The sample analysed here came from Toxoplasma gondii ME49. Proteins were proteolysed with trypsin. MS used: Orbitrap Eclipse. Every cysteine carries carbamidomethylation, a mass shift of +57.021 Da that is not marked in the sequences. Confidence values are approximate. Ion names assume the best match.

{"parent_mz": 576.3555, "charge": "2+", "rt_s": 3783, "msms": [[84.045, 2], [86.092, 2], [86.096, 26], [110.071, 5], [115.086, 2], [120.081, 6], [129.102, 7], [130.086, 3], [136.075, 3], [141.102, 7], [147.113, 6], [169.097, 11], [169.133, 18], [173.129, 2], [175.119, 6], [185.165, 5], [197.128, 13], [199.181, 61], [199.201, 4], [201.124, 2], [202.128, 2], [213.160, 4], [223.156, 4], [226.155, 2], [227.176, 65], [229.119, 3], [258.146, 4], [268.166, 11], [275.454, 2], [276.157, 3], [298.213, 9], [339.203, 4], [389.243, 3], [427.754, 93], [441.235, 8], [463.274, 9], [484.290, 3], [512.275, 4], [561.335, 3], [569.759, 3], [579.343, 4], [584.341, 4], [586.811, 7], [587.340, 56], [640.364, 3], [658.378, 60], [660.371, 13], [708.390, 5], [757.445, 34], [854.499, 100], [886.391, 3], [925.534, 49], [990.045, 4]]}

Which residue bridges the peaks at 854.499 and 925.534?
Gap of 71.035 observed, consistent with residue mass 71.037 for alanine (A).

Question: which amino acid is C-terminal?
Lysine [K].

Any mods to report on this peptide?
No reportable modification.

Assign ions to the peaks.
y1: 147.113
y2: 276.157
y3: 389.243
y5: 587.340
y6: 658.378
y7: 757.445
y8: 854.499
y8^2: 427.754
y9: 925.534
y9^2: 463.274
b2: 227.176
b3: 298.213
y1-H2O: 129.102
y1-NH3: 130.086
y2-H2O: 258.146
y6-H2O: 640.364
a2: 199.181
int. AP-CO: 141.102
int. AP: 169.097
int. PV-CO: 169.133
int. PV: 197.128
int. APV: 268.166
int. APVA: 339.203
int. PTLE: 441.235
immonium E-H2O: 84.045
immonium L/I: 86.096

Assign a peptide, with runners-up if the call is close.
LLAPVAPTLEK
Match confidence: 99%
Alternatives: -

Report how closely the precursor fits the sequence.
Compared with the calculated m/z (576.3554), the error amounts to +0.2 ppm.